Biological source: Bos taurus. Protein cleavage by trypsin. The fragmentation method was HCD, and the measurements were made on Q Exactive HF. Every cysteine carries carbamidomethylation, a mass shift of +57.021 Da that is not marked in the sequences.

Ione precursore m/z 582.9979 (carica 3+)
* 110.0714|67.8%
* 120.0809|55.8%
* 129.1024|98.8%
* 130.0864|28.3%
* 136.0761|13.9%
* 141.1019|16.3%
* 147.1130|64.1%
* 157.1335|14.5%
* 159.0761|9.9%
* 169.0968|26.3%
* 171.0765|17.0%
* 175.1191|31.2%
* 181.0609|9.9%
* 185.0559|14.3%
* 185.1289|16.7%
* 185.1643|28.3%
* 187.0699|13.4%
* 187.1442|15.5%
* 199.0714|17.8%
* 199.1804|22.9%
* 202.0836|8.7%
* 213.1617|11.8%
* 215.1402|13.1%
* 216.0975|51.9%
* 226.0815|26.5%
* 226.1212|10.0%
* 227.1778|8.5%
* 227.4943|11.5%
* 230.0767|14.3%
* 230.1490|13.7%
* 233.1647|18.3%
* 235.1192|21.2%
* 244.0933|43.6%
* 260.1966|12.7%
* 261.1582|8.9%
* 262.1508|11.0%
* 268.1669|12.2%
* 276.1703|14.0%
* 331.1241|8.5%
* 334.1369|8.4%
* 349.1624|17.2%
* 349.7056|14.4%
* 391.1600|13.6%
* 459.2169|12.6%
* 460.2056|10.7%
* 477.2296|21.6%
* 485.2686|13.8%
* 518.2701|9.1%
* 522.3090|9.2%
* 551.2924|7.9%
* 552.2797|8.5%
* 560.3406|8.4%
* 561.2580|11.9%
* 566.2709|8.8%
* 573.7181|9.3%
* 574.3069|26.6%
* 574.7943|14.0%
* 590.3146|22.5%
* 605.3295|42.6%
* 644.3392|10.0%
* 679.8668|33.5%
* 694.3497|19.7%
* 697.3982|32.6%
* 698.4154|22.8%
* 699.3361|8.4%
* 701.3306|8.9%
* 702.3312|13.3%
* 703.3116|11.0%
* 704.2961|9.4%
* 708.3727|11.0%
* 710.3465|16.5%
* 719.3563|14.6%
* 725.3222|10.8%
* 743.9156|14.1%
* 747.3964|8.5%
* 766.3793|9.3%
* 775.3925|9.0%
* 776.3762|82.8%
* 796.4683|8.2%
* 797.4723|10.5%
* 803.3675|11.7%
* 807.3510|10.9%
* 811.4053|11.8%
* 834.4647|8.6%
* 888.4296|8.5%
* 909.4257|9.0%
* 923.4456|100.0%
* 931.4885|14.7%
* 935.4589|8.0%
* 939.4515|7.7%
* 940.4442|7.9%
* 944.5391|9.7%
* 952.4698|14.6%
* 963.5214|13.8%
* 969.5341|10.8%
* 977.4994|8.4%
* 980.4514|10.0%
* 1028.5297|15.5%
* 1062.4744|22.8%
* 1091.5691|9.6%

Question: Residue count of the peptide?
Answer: The peptide has 15 residues.

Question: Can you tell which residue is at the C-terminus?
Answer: Lysine, written K.

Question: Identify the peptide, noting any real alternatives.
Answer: IFKPAVQETKPPTYK [high]

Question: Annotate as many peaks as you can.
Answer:
m/z 120.0809: immonium F
m/z 129.1024: y1-H2O
m/z 130.0864: y1-NH3
m/z 136.0761: immonium Y
m/z 147.1130: y1
m/z 233.1647: a2
m/z 261.1582: b2
m/z 605.3295: y5
m/z 679.8668: y12++
m/z 743.9156: y13++
m/z 834.4647: y7
m/z 963.5214: y8
m/z 1091.5691: y9
Probable co-eluting peptide: NDTKEDVFVHQTAIK (3+), giving b2 230.0767, y2 260.1966, b3 331.1241, b4 459.2169, y5 560.3406, y6 697.3982, y7 796.4683